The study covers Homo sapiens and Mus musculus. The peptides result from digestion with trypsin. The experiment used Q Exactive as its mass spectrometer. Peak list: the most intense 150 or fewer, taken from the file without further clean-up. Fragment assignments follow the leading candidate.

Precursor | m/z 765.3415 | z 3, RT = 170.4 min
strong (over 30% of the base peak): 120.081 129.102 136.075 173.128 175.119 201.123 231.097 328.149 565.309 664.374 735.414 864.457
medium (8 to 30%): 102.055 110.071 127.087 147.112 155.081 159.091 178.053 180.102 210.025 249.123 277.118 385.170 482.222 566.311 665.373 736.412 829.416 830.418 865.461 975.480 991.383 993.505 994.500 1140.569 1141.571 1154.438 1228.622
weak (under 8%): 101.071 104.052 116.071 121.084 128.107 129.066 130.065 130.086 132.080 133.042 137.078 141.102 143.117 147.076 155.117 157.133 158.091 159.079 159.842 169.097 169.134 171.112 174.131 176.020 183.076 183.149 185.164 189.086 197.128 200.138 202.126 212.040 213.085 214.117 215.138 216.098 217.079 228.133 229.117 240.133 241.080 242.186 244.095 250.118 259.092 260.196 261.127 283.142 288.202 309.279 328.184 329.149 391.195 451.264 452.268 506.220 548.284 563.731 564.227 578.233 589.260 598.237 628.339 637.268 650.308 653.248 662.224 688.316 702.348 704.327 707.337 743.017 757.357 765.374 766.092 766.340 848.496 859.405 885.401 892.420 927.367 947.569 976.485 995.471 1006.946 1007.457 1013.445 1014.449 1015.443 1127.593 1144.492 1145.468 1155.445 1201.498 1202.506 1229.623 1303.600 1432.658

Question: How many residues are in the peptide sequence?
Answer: The peptide is 18 residues long.

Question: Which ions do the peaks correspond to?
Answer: y1 +R = 175.119, y2 +L = 288.202, y3 +Y = 451.264, y4 +N = 565.309, y5 +V = 664.374, y6 +A = 735.414, y7 +E = 864.457, y8 +E = 993.505, y9 +F = 1140.569, y11 +EY = 1432.658, b2 +SI = 201.123, b8 = 991.383, b9 +Y = 1154.438, y1-NH3 = 158.091, y4-NH3 = 548.284, y8-H2O = 975.480, a2 = 173.128, internal AV-CO = 143.117, internal AV = 171.112, internal ET-H2O = 213.085, internal VN = 214.117, internal ET = 231.097, internal EE-H2O = 241.080, internal FE-CO = 249.123, internal EE = 259.092, internal FE = 277.118, internal NYL = 391.195, Imm-E = 102.055, Imm-M = 104.052, Imm-H = 110.071, Imm-F = 120.081, Imm-Y = 136.075, Imm-F isotope = 121.084, Imm-Y isotope = 137.078, a2 isotope = 174.131, b2 isotope = 202.126, y3 isotope = 452.268, y4 isotope = 566.311, y5 isotope = 665.373, y6 isotope = 736.412, y7 isotope = 865.461, y8-H2O isotope = 976.485, y8 isotope = 994.500, y9 isotope = 1141.571, b9 isotope = 1155.445

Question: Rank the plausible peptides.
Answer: SIETM[Oxidation]HM[Oxidation]EYFEEAVNYLR, 99%
Probable second peptide in the scan: LM[Oxidation]NESLM[Oxidation]LVTALNPHIGYDK, 3+, precursor 764.38. Ions: y1 = 147.112, b2 = 261.127, y4 = 482.222, b6 = 704.327, y7 = 829.416, y11 = 1228.622